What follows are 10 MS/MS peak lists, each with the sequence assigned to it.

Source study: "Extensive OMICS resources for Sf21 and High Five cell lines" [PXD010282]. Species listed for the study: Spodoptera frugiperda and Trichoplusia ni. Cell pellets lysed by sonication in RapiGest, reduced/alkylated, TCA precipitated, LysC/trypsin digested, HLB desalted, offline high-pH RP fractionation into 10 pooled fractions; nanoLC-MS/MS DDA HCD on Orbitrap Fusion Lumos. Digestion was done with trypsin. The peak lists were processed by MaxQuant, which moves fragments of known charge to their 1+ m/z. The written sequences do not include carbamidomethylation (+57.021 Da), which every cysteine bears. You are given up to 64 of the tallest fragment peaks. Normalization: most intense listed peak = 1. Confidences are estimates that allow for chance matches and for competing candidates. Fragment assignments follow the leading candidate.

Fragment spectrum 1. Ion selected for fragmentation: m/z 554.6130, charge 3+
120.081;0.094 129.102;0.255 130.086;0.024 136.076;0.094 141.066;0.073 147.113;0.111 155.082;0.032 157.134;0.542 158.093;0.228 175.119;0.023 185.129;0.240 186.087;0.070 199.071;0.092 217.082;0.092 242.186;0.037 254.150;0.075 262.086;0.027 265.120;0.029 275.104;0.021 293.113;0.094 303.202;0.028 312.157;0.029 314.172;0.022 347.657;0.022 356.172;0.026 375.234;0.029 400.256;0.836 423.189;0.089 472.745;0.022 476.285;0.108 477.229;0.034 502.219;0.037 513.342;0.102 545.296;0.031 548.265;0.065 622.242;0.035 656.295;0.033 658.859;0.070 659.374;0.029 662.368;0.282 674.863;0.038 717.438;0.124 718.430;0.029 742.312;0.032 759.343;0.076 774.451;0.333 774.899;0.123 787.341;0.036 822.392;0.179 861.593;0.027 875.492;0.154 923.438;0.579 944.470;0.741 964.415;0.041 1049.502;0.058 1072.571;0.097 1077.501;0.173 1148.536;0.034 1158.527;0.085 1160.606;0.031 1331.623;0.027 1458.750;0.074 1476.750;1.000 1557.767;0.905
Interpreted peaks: 1476.750 y14; 400.256 y4; 774.451 y8; 129.102 y1-H2O; 158.093 a2; 875.492 y9; 717.438 y7; 147.113 y1; 513.342 y5; 120.081 Imm-F; 759.343 a7; 254.150 internal PGV; 1458.750 y14-H2O; 186.087 b2; 658.859 y13²⁺; 502.219 b4; 787.341 b7; 656.295 b6; 1160.606 y12; 303.202 y3; 130.086 y1-NH3
Leading candidate: NACRPGMTGGFLPGVK (99%)

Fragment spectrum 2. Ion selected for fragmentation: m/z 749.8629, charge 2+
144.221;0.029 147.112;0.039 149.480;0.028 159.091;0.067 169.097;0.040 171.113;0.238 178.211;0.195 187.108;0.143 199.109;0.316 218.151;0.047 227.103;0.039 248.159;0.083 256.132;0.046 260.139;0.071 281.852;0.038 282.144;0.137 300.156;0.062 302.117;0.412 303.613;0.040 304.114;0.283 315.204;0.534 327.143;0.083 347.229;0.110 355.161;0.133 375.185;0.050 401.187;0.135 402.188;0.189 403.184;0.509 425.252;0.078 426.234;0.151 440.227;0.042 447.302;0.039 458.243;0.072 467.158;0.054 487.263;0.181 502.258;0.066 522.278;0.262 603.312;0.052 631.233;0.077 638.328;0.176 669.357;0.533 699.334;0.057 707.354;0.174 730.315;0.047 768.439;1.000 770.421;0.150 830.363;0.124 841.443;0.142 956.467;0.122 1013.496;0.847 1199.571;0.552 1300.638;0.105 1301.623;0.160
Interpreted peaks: 1013.496 y10; 1199.571 y11; 315.204 y3; 669.357 y6; 199.109 b2; 171.113 a2; 426.234 y4-NH3; 841.443 y8; 282.144 b3-H2O; 355.161 internal PEQ; 830.363 b8; 956.467 y9; 1300.638 y12; 425.252 y4-H2O; 159.091 Imm-W; 300.156 b3; 699.334 y13²⁺; 218.151 y2; 169.097 internal PA; 147.112 y1; 227.103 internal PE
Leading candidate: TPTWGDATPEQPAK (99%)

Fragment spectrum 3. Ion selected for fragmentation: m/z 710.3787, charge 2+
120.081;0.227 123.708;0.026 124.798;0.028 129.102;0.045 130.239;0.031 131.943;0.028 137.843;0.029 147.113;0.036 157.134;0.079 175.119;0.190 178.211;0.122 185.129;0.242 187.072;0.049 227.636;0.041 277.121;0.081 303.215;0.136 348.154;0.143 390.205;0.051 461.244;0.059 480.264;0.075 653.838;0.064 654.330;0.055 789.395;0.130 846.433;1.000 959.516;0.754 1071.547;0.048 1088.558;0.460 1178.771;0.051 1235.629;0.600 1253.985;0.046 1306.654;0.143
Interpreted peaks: 846.433 y7; 959.516 y8; 1235.629 y10; 1088.558 y9; 185.129 b2; 120.081 Imm-F; 175.119 y1; 1306.654 y11; 348.154 internal AFE; 303.215 y2; 277.121 internal FE; 157.134 a2; 480.264 y8²⁺; 653.838 y11²⁺; 461.244 b4; 390.205 internal FEL; 187.072 internal GE
Leading candidate: IAFELGEDIEKR (99%)

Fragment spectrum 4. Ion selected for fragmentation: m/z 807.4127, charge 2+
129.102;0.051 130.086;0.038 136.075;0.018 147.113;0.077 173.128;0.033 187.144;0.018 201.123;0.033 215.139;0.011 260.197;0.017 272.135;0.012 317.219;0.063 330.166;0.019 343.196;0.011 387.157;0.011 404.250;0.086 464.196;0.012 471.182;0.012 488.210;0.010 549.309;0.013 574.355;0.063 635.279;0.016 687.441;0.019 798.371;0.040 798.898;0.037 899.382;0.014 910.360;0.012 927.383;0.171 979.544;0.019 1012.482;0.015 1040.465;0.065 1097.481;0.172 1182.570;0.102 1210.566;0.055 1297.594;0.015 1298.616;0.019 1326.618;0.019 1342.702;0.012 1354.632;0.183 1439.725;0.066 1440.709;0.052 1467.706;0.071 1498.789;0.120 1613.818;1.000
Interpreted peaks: 1613.818 p; 1354.632 b12; 1097.481 b9; 927.383 b7; 1498.789 y13; 1182.570 a10; 404.250 y4; 147.113 y1; 1467.706 b13; 1040.465 b8; 574.355 y6; 317.219 y3; 1210.566 b10; 129.102 y1-H2O; 130.086 y1-NH3; 798.898 p-NH3²⁺; 201.123 internal LS; 173.128 internal LS-CO; 979.544 y9; 687.441 y7; 136.075 Imm-Y; 260.197 y2; 635.279 b5; 1297.594 b11; 1342.702 y12; 464.196 b7²⁺; 471.182 b4-NH3; 272.135 b2; 910.360 b7-NH3; 387.157 b3; 488.210 b4
Leading candidate: DRDTFYEIGLSGLK (99%)

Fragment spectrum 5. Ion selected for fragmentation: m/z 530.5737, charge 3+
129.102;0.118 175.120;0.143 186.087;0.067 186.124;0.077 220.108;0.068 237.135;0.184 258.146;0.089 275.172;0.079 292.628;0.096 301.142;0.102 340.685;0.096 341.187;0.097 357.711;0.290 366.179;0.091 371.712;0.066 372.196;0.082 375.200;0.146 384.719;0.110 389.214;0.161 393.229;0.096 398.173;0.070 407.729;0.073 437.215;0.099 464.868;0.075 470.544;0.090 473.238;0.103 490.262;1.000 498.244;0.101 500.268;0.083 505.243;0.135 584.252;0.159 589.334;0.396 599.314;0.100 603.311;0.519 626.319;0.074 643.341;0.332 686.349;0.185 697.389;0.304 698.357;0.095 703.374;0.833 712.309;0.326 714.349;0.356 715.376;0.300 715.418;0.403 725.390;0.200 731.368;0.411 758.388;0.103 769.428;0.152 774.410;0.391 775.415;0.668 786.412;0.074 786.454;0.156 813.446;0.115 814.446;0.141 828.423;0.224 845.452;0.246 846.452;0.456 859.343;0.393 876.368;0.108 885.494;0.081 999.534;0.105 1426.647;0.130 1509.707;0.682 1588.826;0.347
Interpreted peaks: 603.311 y5; 731.368 y6; 859.343 b7; 714.349 y6-NH3; 712.309 b6; 237.135 b2; 584.252 b5; 375.200 y3; 175.120 y1; 1426.647 y12-CH4SO; 437.215 b4; 292.628 b5²⁺; 366.179 b3
Leading candidate: VHEAM[Oxidation]QM[Oxidation]QVEAER (99%)

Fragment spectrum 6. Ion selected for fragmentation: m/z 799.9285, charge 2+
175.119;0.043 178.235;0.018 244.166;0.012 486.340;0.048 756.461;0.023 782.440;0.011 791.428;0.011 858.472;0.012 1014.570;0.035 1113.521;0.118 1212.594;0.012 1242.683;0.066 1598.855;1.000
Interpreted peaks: 1598.855 p; 1113.521 b10; 1242.683 y11; 486.340 y4; 175.119 y1; 1014.570 y9; 858.472 y8; 1212.594 b11
Leading candidate: LQDIDREAGDVLVR (90%)

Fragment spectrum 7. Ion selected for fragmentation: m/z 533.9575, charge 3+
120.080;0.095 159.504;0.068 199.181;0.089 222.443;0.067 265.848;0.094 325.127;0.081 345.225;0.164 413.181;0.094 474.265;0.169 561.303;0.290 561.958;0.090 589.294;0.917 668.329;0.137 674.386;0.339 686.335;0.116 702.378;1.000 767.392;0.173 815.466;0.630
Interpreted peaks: 702.378 y6; 589.294 y5; 815.466 y7; 767.392 b8-H2O; 474.265 y4; 345.225 y3; 668.329 b7-H2O; 686.335 b7
Leading candidate: TATPDSLVLIDELGR (90%)

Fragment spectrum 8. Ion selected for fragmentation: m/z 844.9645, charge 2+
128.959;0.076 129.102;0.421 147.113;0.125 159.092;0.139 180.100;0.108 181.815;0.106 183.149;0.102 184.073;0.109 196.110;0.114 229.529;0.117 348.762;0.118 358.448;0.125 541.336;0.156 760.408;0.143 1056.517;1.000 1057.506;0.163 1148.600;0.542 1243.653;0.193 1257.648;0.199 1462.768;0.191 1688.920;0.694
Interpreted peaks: 1688.920 p; 1148.600 y10; 129.102 y1-H2O; 1243.653 b12; 541.336 b5; 760.408 y6; 159.092 Imm-W; 147.113 y1
Leading candidate: KVEALSSTLDQAWLK (90%)

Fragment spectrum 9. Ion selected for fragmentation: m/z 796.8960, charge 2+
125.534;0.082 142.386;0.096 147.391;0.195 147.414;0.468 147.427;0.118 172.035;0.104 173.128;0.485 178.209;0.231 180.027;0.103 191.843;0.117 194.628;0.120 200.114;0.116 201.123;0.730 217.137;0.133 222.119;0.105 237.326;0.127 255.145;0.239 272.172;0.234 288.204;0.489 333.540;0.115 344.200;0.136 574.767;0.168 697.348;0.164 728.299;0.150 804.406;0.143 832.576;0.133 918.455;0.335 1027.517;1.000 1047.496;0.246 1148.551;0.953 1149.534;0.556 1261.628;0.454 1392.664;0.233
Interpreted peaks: 1148.551 y9; 201.123 b2; 173.128 a2; 1261.628 y10; 918.455 y7; 1047.496 y8; 1392.664 y11; 574.767 y9²⁺; 344.200 internal VMI
Leading candidate: TVMITEDELKEER (90%)

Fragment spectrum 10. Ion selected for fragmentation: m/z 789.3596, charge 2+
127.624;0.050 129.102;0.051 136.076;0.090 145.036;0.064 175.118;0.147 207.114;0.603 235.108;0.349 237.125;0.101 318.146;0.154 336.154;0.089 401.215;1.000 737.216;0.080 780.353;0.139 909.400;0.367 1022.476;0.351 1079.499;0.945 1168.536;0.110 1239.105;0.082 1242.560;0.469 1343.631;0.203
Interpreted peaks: 401.215 y3; 1079.499 y9; 207.114 a2; 1242.560 y10; 909.400 y7; 1022.476 y8; 235.108 b2; 1343.631 y11; 318.146 b3-H2O; 175.118 y1; 780.353 y6; 136.076 Imm-Y; 336.154 b3
Leading candidate: SFTYGLETYDPER (99%)